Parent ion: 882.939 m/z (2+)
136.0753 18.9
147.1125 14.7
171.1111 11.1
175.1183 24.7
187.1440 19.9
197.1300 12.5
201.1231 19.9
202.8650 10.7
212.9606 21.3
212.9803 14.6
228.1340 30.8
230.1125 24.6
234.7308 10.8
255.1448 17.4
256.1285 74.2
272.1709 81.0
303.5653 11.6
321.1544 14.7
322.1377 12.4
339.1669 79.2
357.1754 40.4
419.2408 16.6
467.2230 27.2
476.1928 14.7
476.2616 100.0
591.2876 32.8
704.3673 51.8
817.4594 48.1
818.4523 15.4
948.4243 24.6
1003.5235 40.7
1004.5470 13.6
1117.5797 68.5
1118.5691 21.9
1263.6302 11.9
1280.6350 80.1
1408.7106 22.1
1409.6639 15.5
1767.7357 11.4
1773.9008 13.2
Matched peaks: {"y1 +R": 175.1183, "y2 +P": 272.1709, "y3 +F": 419.2408, "y4 +G": 476.2616, "y5 +D": 591.2876, "y6 +L": 704.3673, "y7 +L": 817.4594, "y8 +W": 1003.5235, "y9 +N": 1117.5797, "y10 +Y": 1280.6350, "y11 +Q": 1408.7106, "b2 +[Formyl]-NL": 256.1285, "b3 +T": 357.1754, "b7": 948.4243, "y2-NH3": 255.1448, "y10-NH3": 1263.6302, "b3-H2O": 339.1669, "b4-H2O": 467.2230, "a2": 228.1340, "int TQ": 230.1125, "Y immonium": 136.0753}
Assignment: [Formyl]-NLTQYNWLLDGFPR
Confidence: probable
Formula: C82H117N21O23 | Explained intensity: 77% | Bond coverage: 12 of 13 | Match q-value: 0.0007 | Taxon: Bos taurus | Residues the ladder does not order: N1-L2

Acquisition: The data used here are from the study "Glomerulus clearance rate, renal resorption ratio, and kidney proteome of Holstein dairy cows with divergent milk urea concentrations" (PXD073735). The origin of the sample is Bos taurus. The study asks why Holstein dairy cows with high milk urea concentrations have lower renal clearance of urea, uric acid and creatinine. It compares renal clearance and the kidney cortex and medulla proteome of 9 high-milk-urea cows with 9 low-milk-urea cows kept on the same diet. For digestion, trypsin was used. Instrument: Q Exactive HF.